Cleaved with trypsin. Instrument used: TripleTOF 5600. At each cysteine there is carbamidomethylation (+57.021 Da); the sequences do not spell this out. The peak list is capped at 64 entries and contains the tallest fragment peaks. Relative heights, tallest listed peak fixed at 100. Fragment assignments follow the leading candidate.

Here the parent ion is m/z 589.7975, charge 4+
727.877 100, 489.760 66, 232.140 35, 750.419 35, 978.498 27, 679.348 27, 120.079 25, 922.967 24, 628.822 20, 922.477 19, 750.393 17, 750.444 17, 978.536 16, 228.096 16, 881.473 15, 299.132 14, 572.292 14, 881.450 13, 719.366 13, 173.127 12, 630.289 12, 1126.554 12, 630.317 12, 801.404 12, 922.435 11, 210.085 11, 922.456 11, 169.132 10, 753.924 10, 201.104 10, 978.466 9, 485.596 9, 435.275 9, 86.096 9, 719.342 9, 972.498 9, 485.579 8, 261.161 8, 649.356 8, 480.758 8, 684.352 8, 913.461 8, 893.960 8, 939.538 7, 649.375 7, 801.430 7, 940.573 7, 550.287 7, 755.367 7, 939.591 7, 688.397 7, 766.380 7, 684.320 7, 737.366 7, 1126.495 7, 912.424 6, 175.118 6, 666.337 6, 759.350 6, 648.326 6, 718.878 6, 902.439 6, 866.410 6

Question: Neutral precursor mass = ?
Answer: 2355.161 Da, found by subtracting 1.00728 from the m/z and multiplying the difference by 4.

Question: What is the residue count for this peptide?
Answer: Its length is 23 residues.

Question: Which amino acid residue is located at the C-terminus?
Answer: R = arginine.

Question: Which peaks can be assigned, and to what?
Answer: y_1 +R = 175.118, y_2 +G = 232.140, y_5 +PWD = 630.289, y_6 +E = 759.350, y_9++ +VER = 572.292, y_10++ +I = 628.822, y_11++ +T = 679.348, y_12++ +P = 727.877, y_12+++ = 485.579, y_13++ +F = 801.404, y_16++ +GGA = 893.960, y_17++ +G = 922.456, y_18+++ +V = 648.326, b_9 = 684.320, b_10 +A = 755.367, b_11 +F = 902.439, y_12-H2O++ = 718.878, y_12-NH3++ = 719.366, y_17-H2O++ = 913.461, b_3-H2O = 228.096, b_4-H2O = 299.132, b_10-H2O = 737.366, imm. L/I = 86.096, imm. F = 120.079

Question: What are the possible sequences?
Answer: GSTAPVGGGAFPTIVEREPWDGR
Confidence: near certain, 99%

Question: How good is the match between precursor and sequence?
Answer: The m/z calculates to 589.7975, so the error is +0.1 ppm.

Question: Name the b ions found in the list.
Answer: b9, b10 and b11.

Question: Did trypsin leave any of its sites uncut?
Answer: Uncut after R17; total 1.